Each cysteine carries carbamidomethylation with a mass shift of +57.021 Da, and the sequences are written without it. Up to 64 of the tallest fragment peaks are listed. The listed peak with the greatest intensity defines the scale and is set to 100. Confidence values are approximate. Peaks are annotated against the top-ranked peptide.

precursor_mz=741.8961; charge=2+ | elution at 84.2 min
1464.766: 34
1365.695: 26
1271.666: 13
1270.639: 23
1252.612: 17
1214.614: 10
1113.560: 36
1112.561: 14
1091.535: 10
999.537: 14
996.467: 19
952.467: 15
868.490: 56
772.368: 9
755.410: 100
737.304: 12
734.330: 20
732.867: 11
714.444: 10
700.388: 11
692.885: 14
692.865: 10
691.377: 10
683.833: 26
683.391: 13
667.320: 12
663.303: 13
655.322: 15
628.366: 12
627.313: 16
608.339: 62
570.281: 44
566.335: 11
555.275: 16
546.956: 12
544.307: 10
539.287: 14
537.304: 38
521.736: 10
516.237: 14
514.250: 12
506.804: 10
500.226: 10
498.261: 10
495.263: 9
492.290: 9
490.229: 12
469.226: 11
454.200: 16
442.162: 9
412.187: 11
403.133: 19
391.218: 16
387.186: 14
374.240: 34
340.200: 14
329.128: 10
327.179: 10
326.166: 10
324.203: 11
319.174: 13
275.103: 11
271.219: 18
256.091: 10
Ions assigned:
- y3, 374.24
- y4, 537.30
- y5, 608.34
- y6, 755.41
- y7, 868.49
- y9, 1112.56
- y11, 1270.64
- y11-H2O, 1252.61
- y11-NH3++, 627.31
- y12-H2O, 1365.70
- b10-H2O, 1091.54
- internal-LGTD, 387.19
- internal-LFAY, 495.26
First choice: VLGTDELFAYVQK (very high)
PTMs: none
Chemical formula: C69H107N15O21
Calculated monoisotopic mass: 1481.7766 Da
Share of listed intensity explained: 37%
Bonds covered: 7 of 12
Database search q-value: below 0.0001
From protein: Casein kinase II subunit alpha (cka1, P40231)
Protein's organism: Schizosaccharomyces pombe
Observed mass: 1481.778 Da
Order not shown by the fragments: V1-L2, G3-T4, D5-E6, V11-K13

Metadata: The sample comes from Schizosaccharomyces pombe 927. Enzyme used for proteolysis: trypsin. Note that the instrument was timsTOF Pro.